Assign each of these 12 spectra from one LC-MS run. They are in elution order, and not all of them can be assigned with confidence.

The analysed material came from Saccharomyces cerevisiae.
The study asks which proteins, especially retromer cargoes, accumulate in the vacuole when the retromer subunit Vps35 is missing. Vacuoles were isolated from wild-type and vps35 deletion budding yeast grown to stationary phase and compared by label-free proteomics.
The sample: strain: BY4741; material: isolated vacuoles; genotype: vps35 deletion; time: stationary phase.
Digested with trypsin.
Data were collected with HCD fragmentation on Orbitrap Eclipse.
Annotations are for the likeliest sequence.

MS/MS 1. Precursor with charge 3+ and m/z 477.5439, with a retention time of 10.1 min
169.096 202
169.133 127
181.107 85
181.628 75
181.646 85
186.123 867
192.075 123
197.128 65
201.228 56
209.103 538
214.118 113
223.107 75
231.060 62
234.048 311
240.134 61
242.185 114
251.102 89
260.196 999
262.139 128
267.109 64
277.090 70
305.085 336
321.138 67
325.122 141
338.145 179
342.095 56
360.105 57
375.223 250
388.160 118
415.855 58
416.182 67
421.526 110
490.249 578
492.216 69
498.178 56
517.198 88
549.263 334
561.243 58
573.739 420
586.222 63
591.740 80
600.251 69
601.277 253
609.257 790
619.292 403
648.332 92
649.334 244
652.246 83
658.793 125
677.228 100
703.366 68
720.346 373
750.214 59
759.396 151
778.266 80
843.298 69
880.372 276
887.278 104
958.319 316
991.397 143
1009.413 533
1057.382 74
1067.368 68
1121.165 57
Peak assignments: 260.20 = y2, 375.22 = y3, 490.25 = y4, 619.29 = y5, 720.35 = y6, 880.37 = y7, 1009.41 = y8, 573.74 = y9++, 609.26 = y10++, 658.79 = y11++, 214.12 = b2, 586.22 = b10++, 242.19 = y2-H2O, 601.28 = y5-H2O, 991.40 = y8-H2O, 600.25 = y10-H2O++, 186.12 = a2, 181.11 = int(AH-CO), 209.10 = int(AH), 231.06 = int(DD), 267.11 = int(HE), 338.15 = int(AHE), 342.10 = int(EDD-H2O), 360.11 = int(EDD), 498.18 = int(AHEC[+57.0215])
Assignment: NVAHEC[+57.0215]TEDDLK, almost certain, 99%
Mods: carbamidomethylation on C6
Error: -3.1 ppm
Intensity explained: 62%
Cleavages seen: 10 of 11
Source protein: Single-stranded nucleic acid-binding protein (SBP1, P10080)

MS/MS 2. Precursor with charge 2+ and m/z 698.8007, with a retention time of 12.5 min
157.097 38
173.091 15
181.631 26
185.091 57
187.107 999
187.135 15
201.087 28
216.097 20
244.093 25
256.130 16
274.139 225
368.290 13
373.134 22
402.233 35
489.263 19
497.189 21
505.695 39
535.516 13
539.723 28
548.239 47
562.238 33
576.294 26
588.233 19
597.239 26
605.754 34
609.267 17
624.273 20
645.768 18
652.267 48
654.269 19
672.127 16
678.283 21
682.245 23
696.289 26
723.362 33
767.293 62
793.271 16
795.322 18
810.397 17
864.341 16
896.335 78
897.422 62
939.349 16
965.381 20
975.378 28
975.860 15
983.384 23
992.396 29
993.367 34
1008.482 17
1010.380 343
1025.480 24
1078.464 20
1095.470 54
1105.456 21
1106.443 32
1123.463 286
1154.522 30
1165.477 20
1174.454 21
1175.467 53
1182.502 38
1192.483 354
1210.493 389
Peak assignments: 187.11 = y2, 274.14 = y3, 201.09 = b2, 652.27 = b6, 767.29 = b7, 896.34 = b8, 1010.38 = b9, 505.70 = b9++, 1123.46 = b10, 562.24 = b10++, 1210.49 = b11, 605.75 = b11++, 256.13 = y3-H2O, 1105.46 = b10-H2O, 1106.44 = b10-NH3, 1192.48 = b11-H2O, 597.24 = b11-NH3++, 645.77 = b12-NH3++, 173.09 = a2, 624.27 = a6, 1095.47 = a10, 1182.50 = a11, 157.10 = int(SP-CO), 185.09 = int(SP), 216.10 = int(EN-CO), 244.09 = int(EN)
Assignment: AEQGEHDENISPA, almost certain, 99%
Mods: none
Error: -2.4 ppm
Intensity explained: 78%
Cleavages seen: 7 of 12
Source protein: Phosphoribosylaminoimidazole-succinocarboxamide synthase (ADE1, P27616)

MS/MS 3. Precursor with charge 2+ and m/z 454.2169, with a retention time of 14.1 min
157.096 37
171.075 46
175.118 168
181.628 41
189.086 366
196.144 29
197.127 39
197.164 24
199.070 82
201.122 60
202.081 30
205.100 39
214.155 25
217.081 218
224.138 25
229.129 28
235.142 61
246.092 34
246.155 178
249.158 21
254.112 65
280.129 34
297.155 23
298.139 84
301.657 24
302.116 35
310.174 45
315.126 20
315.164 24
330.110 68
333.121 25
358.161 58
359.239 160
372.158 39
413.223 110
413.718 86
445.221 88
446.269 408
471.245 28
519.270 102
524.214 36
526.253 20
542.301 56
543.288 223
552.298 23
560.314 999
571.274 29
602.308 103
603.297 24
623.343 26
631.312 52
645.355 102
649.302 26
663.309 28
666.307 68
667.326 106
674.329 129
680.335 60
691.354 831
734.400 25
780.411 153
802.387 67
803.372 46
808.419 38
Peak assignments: 175.12 = y1, 246.16 = y2, 359.24 = y3, 446.27 = y4, 560.31 = y5, 691.35 = y6, 217.08 = b2, 229.13 = y2-NH3, 542.30 = y5-H2O, 543.29 = y5-NH3, 674.33 = y6-NH3, 199.07 = b2-H2O, 330.11 = b3-H2O, 189.09 = a2, 201.12 = int(SI), 202.08 = int(NS), 246.09 = int(MN), 297.16 = int(NSI-H2O), 315.16 = int(NSI), 333.12 = int(MNS)
Assignment: DTMNSIAR, almost certain, 99%
Mods: none
Error: -4.0 ppm
Intensity explained: 65%
Cleavages seen: 6 of 7
Source protein: V-type proton ATPase subunit B (VMA2, P16140)

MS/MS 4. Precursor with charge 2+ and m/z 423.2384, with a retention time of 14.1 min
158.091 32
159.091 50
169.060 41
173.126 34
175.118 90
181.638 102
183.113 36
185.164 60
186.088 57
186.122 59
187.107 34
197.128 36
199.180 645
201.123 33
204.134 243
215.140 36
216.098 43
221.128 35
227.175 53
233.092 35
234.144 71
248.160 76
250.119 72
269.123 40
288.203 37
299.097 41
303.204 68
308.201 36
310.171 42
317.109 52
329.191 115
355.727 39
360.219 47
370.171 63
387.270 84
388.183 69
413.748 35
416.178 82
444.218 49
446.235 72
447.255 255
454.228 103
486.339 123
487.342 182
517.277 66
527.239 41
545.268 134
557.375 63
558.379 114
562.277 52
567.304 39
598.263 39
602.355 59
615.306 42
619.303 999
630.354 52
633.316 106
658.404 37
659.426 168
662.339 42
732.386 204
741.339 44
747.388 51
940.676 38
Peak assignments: 204.13 = y2, 303.20 = y3, 360.22 = y4, 447.26 = y5, 562.28 = y6, 619.30 = y7, 732.39 = y8, 227.18 = b2, 186.12 = y2-H2O, 187.11 = y2-NH3, 199.18 = a2, 317.11 = int(GDSG)
Assignment: ILGDSGVGK, about even, 50%; else LIGDSGVGK, about even, 50%
The sequence fits with Ile and with Leu.

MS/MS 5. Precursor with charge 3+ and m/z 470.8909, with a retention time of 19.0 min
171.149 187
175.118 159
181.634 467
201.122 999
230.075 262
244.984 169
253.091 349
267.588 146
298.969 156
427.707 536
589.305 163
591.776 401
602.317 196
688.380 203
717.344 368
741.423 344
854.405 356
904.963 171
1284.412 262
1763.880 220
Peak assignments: 175.12 = y1, 602.32 = y5, 717.34 = y6, 854.41 = y7, 427.71 = y7++, 591.78 = y10++, 201.12 = a2, 230.08 = int(DN), 253.09 = int(HD)
Assignment: DLDNVHDENIAR, highly likely, 90%
Mods: none
Error: -1.9 ppm
Intensity explained: 59%
Cleavages seen: 5 of 11
Source protein: Uncharacterized peptidase YFR006W (YFR006W, P43590)

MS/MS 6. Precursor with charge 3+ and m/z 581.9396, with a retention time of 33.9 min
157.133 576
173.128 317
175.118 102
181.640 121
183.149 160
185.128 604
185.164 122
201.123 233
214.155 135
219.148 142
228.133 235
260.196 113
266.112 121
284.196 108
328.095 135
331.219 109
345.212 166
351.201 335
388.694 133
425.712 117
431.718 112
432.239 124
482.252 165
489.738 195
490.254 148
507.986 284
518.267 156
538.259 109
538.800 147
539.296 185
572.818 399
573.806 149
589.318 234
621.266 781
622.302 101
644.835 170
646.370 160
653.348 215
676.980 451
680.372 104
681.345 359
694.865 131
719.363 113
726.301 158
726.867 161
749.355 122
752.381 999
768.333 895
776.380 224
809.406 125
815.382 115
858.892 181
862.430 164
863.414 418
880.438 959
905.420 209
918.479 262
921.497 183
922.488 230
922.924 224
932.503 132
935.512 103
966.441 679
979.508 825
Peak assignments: 175.12 = y1, 622.30 = y4, 719.36 = y5, 776.38 = y6, 388.69 = y6++, 905.42 = y7, 726.30 = b7, 621.27 = b6-H2O
Assignment: GTHDLDSIEGPFHYR, highly likely, 85%; else something else, less likely, 15%
Mods: none
Error: -2.4 ppm
Intensity explained: 11%
Cleavages seen: 6 of 14
Source protein: Phenylalanine--tRNA ligase beta subunit (FRS1, P15624)

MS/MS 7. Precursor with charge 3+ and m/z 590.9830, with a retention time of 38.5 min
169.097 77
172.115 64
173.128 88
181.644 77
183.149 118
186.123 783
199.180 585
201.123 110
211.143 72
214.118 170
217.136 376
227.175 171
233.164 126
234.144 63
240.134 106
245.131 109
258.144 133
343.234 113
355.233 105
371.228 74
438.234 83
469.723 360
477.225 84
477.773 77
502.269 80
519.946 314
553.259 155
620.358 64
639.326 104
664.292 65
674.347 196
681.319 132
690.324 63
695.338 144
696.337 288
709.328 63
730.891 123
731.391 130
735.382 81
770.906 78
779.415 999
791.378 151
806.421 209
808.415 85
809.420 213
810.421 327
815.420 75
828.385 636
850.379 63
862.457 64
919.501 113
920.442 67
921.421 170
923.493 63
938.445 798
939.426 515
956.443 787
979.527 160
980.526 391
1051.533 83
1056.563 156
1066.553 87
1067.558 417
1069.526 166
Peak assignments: 234.14 = y2, 620.36 = y5, 735.38 = y6, 806.42 = y7, 919.50 = y8, 1056.56 = y9, 674.35 = y11++, 730.89 = y12++, 779.42 = y13++, 519.95 = y13+++, 214.12 = b2, 770.91 = y13-NH3++, 186.12 = a2, 639.33 = int(PLYQH), 731.39 = y12++ isotope
Assignment: NVPLYQHLADLSK[+58.0055]SK, more likely than not, 70%; else something else, less likely, 30%

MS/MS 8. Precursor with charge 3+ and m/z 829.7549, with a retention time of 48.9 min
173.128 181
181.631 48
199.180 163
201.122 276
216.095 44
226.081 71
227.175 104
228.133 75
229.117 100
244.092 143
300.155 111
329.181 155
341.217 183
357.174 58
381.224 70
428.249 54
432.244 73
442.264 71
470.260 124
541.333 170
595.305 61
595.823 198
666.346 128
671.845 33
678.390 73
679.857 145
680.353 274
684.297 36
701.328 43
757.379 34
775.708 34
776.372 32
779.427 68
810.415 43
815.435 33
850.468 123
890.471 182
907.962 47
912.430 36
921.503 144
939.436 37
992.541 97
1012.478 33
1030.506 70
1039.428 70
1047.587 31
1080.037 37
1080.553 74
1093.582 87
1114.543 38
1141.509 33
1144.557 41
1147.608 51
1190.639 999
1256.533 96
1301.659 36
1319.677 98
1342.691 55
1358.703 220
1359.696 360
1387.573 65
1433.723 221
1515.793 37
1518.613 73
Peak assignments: 541.33 = y5, 678.39 = y6, 890.47 = y8, 1147.61 = y11, 1359.70 = y13, 680.35 = y13++, 1515.79 = y15, 907.96 = y18++, 1030.51 = y20++, 1080.04 = y21++, 201.12 = b2, 329.18 = b3, 428.25 = b4, 1012.48 = b10-NH3, 173.13 = a2, 300.16 = int(GEL), 357.17 = int(GELG)
Assignment: TVQVNMGELGVPN[+0.9840]GSLPDHPPTVK, more likely than not, 80%; else something else, less likely, 20%

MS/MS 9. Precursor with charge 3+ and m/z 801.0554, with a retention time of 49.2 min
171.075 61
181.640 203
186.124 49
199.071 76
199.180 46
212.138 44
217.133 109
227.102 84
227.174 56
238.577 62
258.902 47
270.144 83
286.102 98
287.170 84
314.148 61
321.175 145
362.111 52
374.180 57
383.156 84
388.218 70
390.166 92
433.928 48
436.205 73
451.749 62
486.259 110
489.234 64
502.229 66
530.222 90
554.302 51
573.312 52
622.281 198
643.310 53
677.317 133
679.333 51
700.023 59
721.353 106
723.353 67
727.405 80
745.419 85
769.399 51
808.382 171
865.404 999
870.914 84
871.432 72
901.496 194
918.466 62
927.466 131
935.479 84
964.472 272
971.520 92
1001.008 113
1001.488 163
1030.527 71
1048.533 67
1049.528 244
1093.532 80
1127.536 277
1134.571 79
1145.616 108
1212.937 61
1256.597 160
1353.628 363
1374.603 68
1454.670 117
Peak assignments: 321.18 = y3, 436.21 = y4, 622.28 = y5, 721.35 = y6, 808.38 = y7, 865.40 = y8, 964.47 = y9, 1127.54 = y10, 1256.60 = y11, 1353.63 = y12, 677.32 = y12++, 1454.67 = y13, 870.91 = y15++, 927.47 = y16++, 1001.01 = y17++, 1049.53 = y18++, 700.02 = y18+++, 1048.53 = b9, 918.47 = y16-H2O++, 199.07 = b2-H2O, 286.10 = b3-H2O, 383.16 = b4-H2O, 530.22 = b5-H2O, 643.31 = b6-H2O, 1030.53 = b9-H2O, 227.10 = int(PE), 287.17 = int(TK[+57.0215]), 388.22 = int(TK[+57.0215]T), 390.17 = int(PEY), 489.23 = int(PEYV), 745.42 = int(PFLTK[+57.0215]T)
Assignment: ESSPFLTK[+57.0215]TPEYVGSVWDSSK, more likely than not, 75%; else something else, less likely, 25%

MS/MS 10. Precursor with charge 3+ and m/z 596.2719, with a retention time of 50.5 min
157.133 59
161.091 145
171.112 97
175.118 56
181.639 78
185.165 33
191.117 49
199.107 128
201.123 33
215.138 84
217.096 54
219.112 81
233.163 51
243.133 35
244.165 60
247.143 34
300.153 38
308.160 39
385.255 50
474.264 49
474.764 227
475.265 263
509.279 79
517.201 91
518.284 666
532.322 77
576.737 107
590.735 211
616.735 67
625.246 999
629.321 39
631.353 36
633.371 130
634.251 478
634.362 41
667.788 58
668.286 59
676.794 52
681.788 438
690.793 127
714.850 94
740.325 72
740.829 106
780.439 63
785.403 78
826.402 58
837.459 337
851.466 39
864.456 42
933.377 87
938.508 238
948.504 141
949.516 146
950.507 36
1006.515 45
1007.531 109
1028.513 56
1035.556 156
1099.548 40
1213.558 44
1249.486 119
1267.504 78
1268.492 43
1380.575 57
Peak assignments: 161.09 = y2, 308.16 = y3, 517.20 = b9++, 590.74 = b10++, 1267.50 = b11, 634.25 = b11++, 1380.58 = b12, 690.79 = b12++, 740.33 = b13++, 1249.49 = b11-H2O, 625.25 = b11-H2O++, 681.79 = b12-H2O++, 740.83 = b13++ isotope
Assignment: DVHDGHEENFSIVFAA, highly likely, 85%; else something else, less likely, 15%
Mods: none
Error: -1.1 ppm
Intensity explained: 38%
Cleavages seen: 6 of 15
Source protein: V-type proton ATPase subunit B (VMA2, P16140)

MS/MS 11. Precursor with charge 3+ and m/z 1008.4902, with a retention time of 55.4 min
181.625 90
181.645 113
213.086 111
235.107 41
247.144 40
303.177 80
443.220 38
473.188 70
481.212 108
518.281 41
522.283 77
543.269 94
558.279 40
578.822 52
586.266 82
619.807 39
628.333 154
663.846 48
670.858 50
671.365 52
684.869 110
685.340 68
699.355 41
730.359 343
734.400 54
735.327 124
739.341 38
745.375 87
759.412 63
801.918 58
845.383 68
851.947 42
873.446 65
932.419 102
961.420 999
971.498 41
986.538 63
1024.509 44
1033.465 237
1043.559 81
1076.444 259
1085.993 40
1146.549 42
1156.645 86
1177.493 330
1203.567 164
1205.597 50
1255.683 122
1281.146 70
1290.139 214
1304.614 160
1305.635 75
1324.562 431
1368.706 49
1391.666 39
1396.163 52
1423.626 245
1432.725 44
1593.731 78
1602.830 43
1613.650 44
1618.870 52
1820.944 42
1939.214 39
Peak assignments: 518.28 = y4, 730.36 = y6, 845.38 = y7, 932.42 = y8, 1033.47 = y9, 1146.55 = y10, 1203.57 = y11, 1304.61 = y12, 473.19 = b4, 586.27 = b5, 699.36 = b6, 558.28 = a5
Assignment: IEDDILVTKDGYENLTGITSDPDEIEK with an M+1 precursor, highly likely, 90%
Mods: none
Intensity explained: 20%
Cleavages seen: 11 of 26
Source protein: Uncharacterized peptidase YFR006W (YFR006W, P43590)

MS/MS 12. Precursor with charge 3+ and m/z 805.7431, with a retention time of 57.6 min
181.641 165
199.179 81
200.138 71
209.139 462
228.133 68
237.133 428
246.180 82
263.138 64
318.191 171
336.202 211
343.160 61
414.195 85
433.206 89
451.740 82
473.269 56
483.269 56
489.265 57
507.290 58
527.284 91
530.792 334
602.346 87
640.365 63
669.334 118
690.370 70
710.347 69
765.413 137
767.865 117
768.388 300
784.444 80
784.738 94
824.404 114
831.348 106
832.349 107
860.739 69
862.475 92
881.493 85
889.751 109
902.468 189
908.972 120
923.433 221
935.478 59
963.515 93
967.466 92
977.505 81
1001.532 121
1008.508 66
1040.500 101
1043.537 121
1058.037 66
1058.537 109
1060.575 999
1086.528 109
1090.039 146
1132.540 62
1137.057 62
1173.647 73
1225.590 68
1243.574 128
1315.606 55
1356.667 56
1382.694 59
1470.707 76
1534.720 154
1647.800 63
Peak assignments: 246.18 = y2, 489.27 = y4, 602.35 = y5, 765.41 = y6, 902.47 = y7, 451.74 = y7++, 1001.53 = y8, 710.35 = y12++, 1534.72 = y13, 767.87 = y13++, 1647.80 = y14, 824.40 = y14++, 1040.50 = y18++, 1090.04 = y19++, 237.13 = b2, 336.20 = b3, 483.27 = b4, 669.33 = b6, 881.49 = b8, 1315.61 = b12, 1008.51 = y18-CH4SO++, 1058.04 = y19-CH4SO++, 318.19 = b3-H2O, 209.14 = a2, 343.16 = int(ENV), 433.21 = int(VFGE), 1058.54 = y19-CH4SO++ isotope
Assignment: HVVFGEVLDGM[+15.9949]DVVHYIENVK, highly likely, 90%
Mods: oxidation on M11
Error: +5.6 ppm
Intensity explained: 43%
Cleavages seen: 14 of 20
Source protein: Peptidyl-prolyl cis-trans isomerase D (CPR5, P35176)